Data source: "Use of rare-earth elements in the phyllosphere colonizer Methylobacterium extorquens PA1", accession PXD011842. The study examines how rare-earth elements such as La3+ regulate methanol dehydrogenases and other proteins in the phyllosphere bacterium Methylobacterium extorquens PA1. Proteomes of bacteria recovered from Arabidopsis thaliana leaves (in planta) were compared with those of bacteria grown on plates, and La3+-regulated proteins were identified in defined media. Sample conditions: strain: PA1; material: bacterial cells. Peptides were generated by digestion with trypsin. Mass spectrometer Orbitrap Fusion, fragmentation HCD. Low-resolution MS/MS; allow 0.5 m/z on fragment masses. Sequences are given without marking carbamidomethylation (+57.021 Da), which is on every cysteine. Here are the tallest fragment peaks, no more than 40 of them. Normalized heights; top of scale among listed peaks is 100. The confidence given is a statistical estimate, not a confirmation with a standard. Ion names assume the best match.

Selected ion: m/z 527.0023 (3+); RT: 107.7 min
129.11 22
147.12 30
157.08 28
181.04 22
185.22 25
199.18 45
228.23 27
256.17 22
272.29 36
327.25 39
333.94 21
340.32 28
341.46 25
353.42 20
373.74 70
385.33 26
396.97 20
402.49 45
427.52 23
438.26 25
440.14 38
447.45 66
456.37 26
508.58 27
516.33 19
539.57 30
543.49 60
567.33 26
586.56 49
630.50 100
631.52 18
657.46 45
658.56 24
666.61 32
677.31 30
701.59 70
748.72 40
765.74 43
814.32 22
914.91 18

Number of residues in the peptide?
It has 15 residues.

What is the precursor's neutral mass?
The m/z less the proton mass (1.00728), all multiplied by 3, is 1577.985 Da.

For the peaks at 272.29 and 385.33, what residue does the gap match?
The separation is 113.04, consistent with leucine or isoleucine (L/I) at residue mass 113.08.

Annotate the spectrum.
199.18 → a_2
272.29 → y_2
333.94 → b_6++
340.32 → b_3
385.33 → y_3
440.14 → b_8++
456.37 → y_4
543.49 → y_5
630.50 → y_6
631.52 → y_6 13C
666.61 → b_6
677.31 → y_13++
701.59 → y_7
765.74 → b_7

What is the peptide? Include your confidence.
1. LLLNLVVIASSAIPR [almost certain, 99%]

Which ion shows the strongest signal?
m/z 630.50 is assigned as y_6, that is, the last 6 residues (SSAIPR), charge 1+.

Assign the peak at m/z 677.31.
Ion y_13++ is the peak at m/z 677.31: the last 13 residues (LNLVVIASSAIPR), charge 2+.

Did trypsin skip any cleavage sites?
None.